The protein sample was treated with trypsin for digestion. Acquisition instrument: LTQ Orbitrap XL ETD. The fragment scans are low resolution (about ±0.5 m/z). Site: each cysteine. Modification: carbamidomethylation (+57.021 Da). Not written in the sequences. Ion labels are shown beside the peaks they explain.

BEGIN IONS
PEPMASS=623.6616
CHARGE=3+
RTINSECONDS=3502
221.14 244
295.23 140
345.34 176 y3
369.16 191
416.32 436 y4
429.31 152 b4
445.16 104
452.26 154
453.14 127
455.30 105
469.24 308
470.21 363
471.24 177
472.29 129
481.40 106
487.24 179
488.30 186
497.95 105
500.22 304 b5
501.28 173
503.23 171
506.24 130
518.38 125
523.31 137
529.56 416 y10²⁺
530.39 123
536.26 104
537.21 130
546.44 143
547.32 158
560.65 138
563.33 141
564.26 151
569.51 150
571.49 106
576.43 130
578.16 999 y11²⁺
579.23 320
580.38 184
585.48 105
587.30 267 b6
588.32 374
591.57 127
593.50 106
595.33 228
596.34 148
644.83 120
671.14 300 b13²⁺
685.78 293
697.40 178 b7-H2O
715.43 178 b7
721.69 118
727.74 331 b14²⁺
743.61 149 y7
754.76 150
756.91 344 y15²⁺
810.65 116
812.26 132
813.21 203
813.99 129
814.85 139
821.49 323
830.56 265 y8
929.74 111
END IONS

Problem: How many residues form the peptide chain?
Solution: Peptide length = 18 residues.

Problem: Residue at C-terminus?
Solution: Arginine, written R.

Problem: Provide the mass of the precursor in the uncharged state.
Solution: Mass (neutral) 1867.963 Da, computed as (m/z − 1.00728) × 3.

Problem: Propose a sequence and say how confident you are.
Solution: DLEAASQPQVSDVLAVAR (very strong)

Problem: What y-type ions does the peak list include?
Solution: y3, y4, y7, y8, y10, y11 and y15.